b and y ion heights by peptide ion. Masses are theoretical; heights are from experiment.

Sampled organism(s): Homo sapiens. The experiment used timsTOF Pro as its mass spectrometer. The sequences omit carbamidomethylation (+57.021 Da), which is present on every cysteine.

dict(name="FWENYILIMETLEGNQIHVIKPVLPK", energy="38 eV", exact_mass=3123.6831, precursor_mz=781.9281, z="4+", ms2=[
    (553.3708, 1000, "y5"),
    (1023.5745, 820, "y18²⁺"),
    (334.1550, 701, "b2"),
    (958.0542, 692, "y17²⁺"),
    (893.6182, 667, "y8"),
    (456.3181, 641, "y4"),
    (681.4658, 607, "y6"),
    (740.3038, 556, "b5"),
    (693.4350, 539, "y12²⁺"),
    (966.4720, 487, "b7"),
    (1080.1165, 479, "y19²⁺"),
    (515.8422, 461, "y9²⁺"),
    (794.5499, 436, "y7"),
    (244.1656, 427, "y2"),
    (721.9457, 419, "y13²⁺"),
    (463.1976, 410, "b3"),
    (843.0091, 385, "y15²⁺"),
    (1030.6771, 367, "y9"),
    (853.3879, 325, "b6"),
    (577.2405, 316, "b4"),
    (893.5329, 316, "y16²⁺"),
    (1079.5560, 273, "b8"),
    (786.4670, 248, "y14²⁺"),
    (1143.7612, 222, "y10"),
    (357.2496, 197, "y3"),
    (1571.9268, 179, "y14"),
    (1385.8628, 94, "y12")
])

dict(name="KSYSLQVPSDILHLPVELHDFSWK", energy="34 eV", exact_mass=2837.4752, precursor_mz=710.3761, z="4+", ms2=[
    (682.3195, 1000, "y5"),
    (579.3137, 855, "b5"),
    (806.4407, 831, "b7"),
    (567.2925, 791, "y4"),
    (707.3723, 782, "b6"),
    (754.3882, 766, "y12²⁺"),
    (867.4723, 677, "y14²⁺"),
    (968.5018, 637, "y16²⁺"),
    (1017.0282, 621, "y17²⁺"),
    (734.8934, 564, "b13²⁺"),
    (629.3168, 557, "y10²⁺"),
    (420.2242, 532, "y3"),
    (1257.6262, 452, "y10"),
    (466.7349, 444, "y7²⁺"),
    (410.1928, 419, "y6²⁺"),
    (685.8588, 411, "y11²⁺"),
    (1230.6498, 411, "y21²⁺"),
    (889.4960, 387, "b16²⁺"),
    (1507.7692, 355, "y12"),
    (924.9858, 347, "y15²⁺"),
    (791.4354, 242, "b14²⁺"),
    (1218.6365, 242, "b11"),
    (333.1921, 234, "y2"),
    (1066.5624, 234, "y18²⁺"),
    (354.1898, 226, "b6²⁺"),
    (819.3784, 210, "y6"),
    (1105.5524, 210, "b10"),
    (932.4625, 202, "y7"),
    (1061.5051, 202, "y8"),
    (1370.7103, 194, "y11"),
    (466.2296, 177, "b4"),
    (531.2562, 169, "y8²⁺"),
    (810.9303, 121, "y13²⁺"),
    (379.1976, 81, "b3")
])

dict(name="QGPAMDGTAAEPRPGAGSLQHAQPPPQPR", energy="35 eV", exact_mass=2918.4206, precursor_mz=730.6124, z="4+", ms2=[
    (691.3886, 1000, "y6"),
    (514.2752, 891, "y9²⁺"),
    (485.2177, 767, "b5"),
    (497.2831, 445, "y4"),
    (1160.5989, 416, "y23²⁺"),
    (346.1979, 387, "y6²⁺"),
    (890.4843, 321, "y8"),
    (819.4471, 314, "y7"),
    (272.1717, 212, "y2"),
    (819.4290, 212, "y16²⁺"),
    (1132.0881, 212, "y22²⁺"),
    (594.3358, 73, "y5"),
    (1212.0797, 73, "b25²⁺")
])

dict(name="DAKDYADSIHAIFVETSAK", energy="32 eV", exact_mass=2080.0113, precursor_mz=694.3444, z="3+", ms2=[
    (558.7515, 1000, "b10²⁺"),
    (826.4199, 967, "y15²⁺"),
    (634.3406, 935, "y6"),
    (594.2700, 870, "b11²⁺"),
    (651.8563, 826, "y12²⁺"),
    (406.2296, 815, "y4"),
    (1102.5891, 750, "y10"),
    (947.9809, 717, "y17²⁺"),
    (781.4091, 674, "y7"),
    (894.4931, 652, "y8"),
    (965.5302, 630, "y9"),
    (430.1932, 620, "b4"),
    (888.9256, 598, "b16²⁺"),
    (608.3402, 565, "y11²⁺"),
    (979.4367, 543, "b9"),
    (744.8883, 500, "y14²⁺"),
    (650.8120, 478, "b12²⁺"),
    (883.9334, 467, "y16²⁺"),
    (305.1819, 446, "y3"),
    (551.7982, 413, "y10²⁺"),
    (866.3527, 413, "b8"),
    (709.3698, 326, "y13²⁺"),
    (779.3206, 283, "b7"),
    (593.2566, 261, "b5"),
    (773.8804, 261, "b14²⁺"),
    (535.2722, 120, "y5"),
    (724.3463, 120, "b13²⁺")
])

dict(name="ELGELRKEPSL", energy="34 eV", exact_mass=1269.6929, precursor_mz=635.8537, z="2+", ms2=[
    (316.1867, 1000, "y3"),
    (542.2820, 844, "b5"),
    (842.5094, 700, "y7"),
    (955.5208, 667, "b8"),
    (573.3243, 622, "y5"),
    (729.4254, 578, "y6"),
    (1028.5735, 544, "y9"),
    (826.4781, 278, "b7"),
    (1052.5735, 267, "b9"),
    (429.1980, 256, "b4"),
    (971.5520, 156, "y8"),
    (698.3832, 133, "b6"),
    (300.1554, 122, "b3")
])

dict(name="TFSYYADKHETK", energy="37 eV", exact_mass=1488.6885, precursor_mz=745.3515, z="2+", ms2=[
    (757.3839, 1000, "y6"),
    (1241.5797, 879, "y10"),
    (848.3461, 758, "b7"),
    (248.1605, 670, "y2"),
    (733.3192, 517, "b6"),
    (499.2187, 494, "b4"),
    (642.3569, 494, "y5"),
    (336.1554, 483, "b3"),
    (991.4843, 472, "y8"),
    (377.2031, 428, "y3"),
    (249.1234, 406, "b2"),
    (1154.5476, 352, "y9"),
    (828.4210, 341, "y7"),
    (1343.5902, 275, "b11"),
    (514.2620, 231, "y4"),
    (662.2820, 231, "b5"),
    (1242.5426, 110, "b10")
])

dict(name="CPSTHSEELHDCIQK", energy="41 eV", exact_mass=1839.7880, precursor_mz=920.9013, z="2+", ms2=[
    (799.3040, 1000, "b7"),
    (548.2861, 792, "y4"),
    (1395.6321, 764, "y11"),
    (583.2293, 750, "b5"),
    (446.1704, 708, "b4"),
    (670.2614, 639, "b6"),
    (800.3719, 639, "y6"),
    (1258.5732, 625, "y10"),
    (275.1714, 597, "y2"),
    (1041.4305, 583, "b9"),
    (913.4560, 361, "y7"),
    (345.1227, 319, "b3"),
    (663.3130, 319, "y5"),
    (1171.5413, 306, "y9"),
    (388.2554, 194, "y3"),
    (1566.6311, 181, "b13"),
    (928.3465, 139, "b8"),
    (1293.5165, 139, "b11")
])

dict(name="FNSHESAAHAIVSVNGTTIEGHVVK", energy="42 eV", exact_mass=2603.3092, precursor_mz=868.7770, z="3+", ms2=[
    (526.7308, 1000, "b10²⁺"),
    (583.2729, 940, "b11²⁺"),
    (632.8071, 851, "b12²⁺"),
    (491.2123, 667, "b9²⁺"),
    (577.8118, 548, "y11²⁺"),
    (539.3300, 536, "y5"),
    (781.4567, 375, "y7"),
    (676.3231, 369, "b13²⁺"),
    (1060.0608, 369, "y21²⁺"),
    (334.6899, 363, "y6²⁺"),
    (246.1812, 345, "y2"),
    (811.3895, 345, "b16²⁺"),
    (1340.7168, 345, "y13"),
    (486.2096, 322, "b4"),
    (782.8788, 322, "b15²⁺"),
    (668.3726, 315, "y6"),
    (1052.4545, 315, "b10"),
    (725.8573, 310, "b14²⁺"),
    (1128.5902, 310, "y22²⁺"),
    (1172.1062, 310, "y23²⁺"),
    (844.3584, 298, "b8"),
    (345.2496, 292, "y3"),
    (615.2521, 274, "b5"),
    (981.4173, 262, "b9"),
    (880.9863, 250, "y17²⁺"),
    (520.7904, 232, "y10²⁺"),
    (773.3213, 232, "b7"),
    (1253.6848, 214, "y12"),
    (482.3085, 179, "y4"),
    (262.1186, 167, "b2"),
    (1154.6165, 143, "y11"),
    (995.5394, 125, "y20²⁺"),
    (1130.5406, 119, "b22²⁺"),
    (882.5043, 65, "y8"),
    (1040.5735, 60, "y10")
])

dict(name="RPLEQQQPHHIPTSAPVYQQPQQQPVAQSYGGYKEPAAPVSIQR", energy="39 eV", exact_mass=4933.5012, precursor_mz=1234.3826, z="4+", ms2=[
    (557.7913, 1000, "b9²⁺"),
    (938.5418, 812, "y9"),
    (682.8627, 781, "b11²⁺"),
    (1059.5526, 531, "y20²⁺"),
    (496.2878, 359, "b4"),
    (699.4148, 219, "y6"),
    (880.4636, 172, "b7")
])

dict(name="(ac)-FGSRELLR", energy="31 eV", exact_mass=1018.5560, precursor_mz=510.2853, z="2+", ms2=[
    (619.2834, 1000, "b5"),
    (732.3675, 1000, "b6"),
    (530.3297, 808, "y4"),
    (845.4516, 712, "b7"),
    (401.2871, 685, "y3"),
    (288.2030, 562, "y2"),
    (830.4843, 343, "y7"),
    (490.2408, 151, "b4")
])

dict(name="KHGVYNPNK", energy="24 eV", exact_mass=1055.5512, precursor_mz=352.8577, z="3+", ms2=[
    (358.2085, 1000, "y3"),
    (236.6293, 732, "y4²⁺"),
    (261.1557, 626, "y2"),
    (396.2060, 602, "y7²⁺"),
    (266.1612, 528, "b2"),
    (472.2514, 480, "y4"),
    (635.3148, 406, "y5"),
    (323.1826, 333, "b3"),
    (422.2510, 260, "b4"),
    (585.3143, 219, "b5"),
    (699.3573, 187, "b6")
])

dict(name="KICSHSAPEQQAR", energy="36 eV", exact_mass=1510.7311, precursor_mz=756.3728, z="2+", ms2=[
    (799.4057, 1000, "y7"),
    (631.3158, 746, "y5"),
    (713.3399, 618, "b6"),
    (784.3770, 527, "b7"),
    (728.3686, 436, "y6"),
    (1266.5896, 200, "b11")
])